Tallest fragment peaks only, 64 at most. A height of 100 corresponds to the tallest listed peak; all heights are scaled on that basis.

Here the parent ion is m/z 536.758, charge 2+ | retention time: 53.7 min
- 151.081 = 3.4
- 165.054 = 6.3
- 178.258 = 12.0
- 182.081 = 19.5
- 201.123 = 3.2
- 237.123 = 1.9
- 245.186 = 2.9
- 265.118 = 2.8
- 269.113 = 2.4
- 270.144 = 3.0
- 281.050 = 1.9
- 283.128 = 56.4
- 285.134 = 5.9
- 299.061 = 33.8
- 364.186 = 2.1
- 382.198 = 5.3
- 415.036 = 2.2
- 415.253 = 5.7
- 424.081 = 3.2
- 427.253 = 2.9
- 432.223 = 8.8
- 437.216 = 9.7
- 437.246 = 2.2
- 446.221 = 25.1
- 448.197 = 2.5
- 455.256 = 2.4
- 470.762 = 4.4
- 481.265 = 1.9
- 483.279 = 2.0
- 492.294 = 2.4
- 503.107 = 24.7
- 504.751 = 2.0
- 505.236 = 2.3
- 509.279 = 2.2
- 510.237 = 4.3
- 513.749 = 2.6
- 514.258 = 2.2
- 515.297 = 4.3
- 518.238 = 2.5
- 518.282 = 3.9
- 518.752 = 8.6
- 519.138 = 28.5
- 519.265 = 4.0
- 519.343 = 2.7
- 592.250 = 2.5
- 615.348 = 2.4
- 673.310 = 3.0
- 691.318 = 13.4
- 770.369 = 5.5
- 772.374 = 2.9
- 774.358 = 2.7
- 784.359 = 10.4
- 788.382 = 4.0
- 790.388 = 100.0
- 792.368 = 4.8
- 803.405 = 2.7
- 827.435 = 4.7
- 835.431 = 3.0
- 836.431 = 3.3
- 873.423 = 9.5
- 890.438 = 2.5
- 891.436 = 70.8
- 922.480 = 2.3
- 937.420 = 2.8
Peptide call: FHYGSVVTY
Probability correct: 99%
Calculated monoisotopic mass: 1071.5025 Da | Bond coverage: 6 of 8 | Neutral mass: 1071.501 Da
Annotated peaks: 182.081 [y1]; 201.123 [int(VT)]; 265.118 [y2-18]; 283.128 [y2]; 285.134 [b2]; 364.186 [y3-18]; 382.198 [y3]; 437.216 [b8-18^2]; 446.221 [b8^2]; 448.197 [b3]; 481.265 [y4]; 592.250 [b5]; 673.310 [b6-18]; 691.318 [b6]; 770.369 [y7-18]; 772.374 [b7-18]; 788.382 [y7]; 790.388 [b7]; 873.423 [b8-18]; 891.436 [b8]

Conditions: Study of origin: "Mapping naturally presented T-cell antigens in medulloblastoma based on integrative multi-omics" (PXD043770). The sample was taken from Homo sapiens. Recorded for this sample: material: brain tumor tissue; clinical group: medulloblastoma; extract: HLA class I immunoprecipitation (W6/32). The experiment did not involve protease digestion of the sample. Tandem mass spectra were obtained on Orbitrap Fusion Lumos by means of CID fragmentation.